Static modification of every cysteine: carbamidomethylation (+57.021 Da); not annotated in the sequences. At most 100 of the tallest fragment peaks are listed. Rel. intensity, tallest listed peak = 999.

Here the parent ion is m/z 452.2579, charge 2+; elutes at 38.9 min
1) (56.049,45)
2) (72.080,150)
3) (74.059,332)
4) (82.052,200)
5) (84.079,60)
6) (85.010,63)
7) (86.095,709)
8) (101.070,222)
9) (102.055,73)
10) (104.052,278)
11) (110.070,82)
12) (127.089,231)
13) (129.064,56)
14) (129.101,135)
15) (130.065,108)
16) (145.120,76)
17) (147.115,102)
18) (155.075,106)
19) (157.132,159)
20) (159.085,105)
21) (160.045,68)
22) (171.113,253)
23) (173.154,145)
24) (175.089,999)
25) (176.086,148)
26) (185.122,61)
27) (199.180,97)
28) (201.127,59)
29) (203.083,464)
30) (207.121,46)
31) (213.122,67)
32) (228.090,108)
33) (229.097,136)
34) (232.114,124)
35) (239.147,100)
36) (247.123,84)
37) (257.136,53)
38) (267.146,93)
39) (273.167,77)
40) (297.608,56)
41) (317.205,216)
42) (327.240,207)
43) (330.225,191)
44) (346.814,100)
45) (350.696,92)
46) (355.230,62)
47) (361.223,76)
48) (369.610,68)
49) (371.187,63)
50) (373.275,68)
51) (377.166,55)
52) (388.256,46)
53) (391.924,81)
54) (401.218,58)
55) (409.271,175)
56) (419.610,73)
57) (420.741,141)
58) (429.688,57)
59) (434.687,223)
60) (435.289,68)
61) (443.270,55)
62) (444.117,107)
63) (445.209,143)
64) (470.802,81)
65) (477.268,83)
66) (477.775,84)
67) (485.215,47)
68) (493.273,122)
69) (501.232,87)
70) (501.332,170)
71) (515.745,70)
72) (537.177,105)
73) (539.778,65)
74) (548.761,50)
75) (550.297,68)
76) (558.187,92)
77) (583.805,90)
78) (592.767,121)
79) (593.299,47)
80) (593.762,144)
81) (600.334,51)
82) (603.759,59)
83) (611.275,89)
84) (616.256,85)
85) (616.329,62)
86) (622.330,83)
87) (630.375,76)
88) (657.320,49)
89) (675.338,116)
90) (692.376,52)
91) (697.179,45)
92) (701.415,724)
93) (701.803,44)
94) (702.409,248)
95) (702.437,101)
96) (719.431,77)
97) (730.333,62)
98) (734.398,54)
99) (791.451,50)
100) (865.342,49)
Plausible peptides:
* AMAELQLK | fairly high, 90%
Modifications: none
Molecular formula: C39H70N10O12S
Calculated monoisotopic mass: 902.4895 Da
Precursor error: +12.9 ppm
Share of listed intensity explained: 34%
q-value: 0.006
Source protein: Heat shock 70 kDa protein 8 (L484_012384, W9S937)
Observed mass: 902.501 Da
Stretches of unproven order: A1-M2, Q6-L7
Peak identities: 147.115 is y1, 388.256 is y3, 501.332 is y4, 630.375 is y5, 701.415 is y6, 203.083 is b2, 129.101 is y1-H2O, 175.089 is a2, 355.230 is internal LQL, 371.187 is internal ELQ, 445.209 is internal MAEL, 84.079 is imm(K-NH3), 86.095 is imm(L/I), 101.070 is imm(Q), 102.055 is imm(E), 104.052 is imm(M)

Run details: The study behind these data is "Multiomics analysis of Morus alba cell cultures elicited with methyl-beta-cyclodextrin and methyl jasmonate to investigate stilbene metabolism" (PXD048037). Organism(s): Morus alba. Experimental condition: material: suspension culture cells; extract: total protein, phenol extraction, tryptic digest; time: 24 h. Protease used: trypsin. Instrument: 6550 iFunnel Q-TOF LC/MS, CID.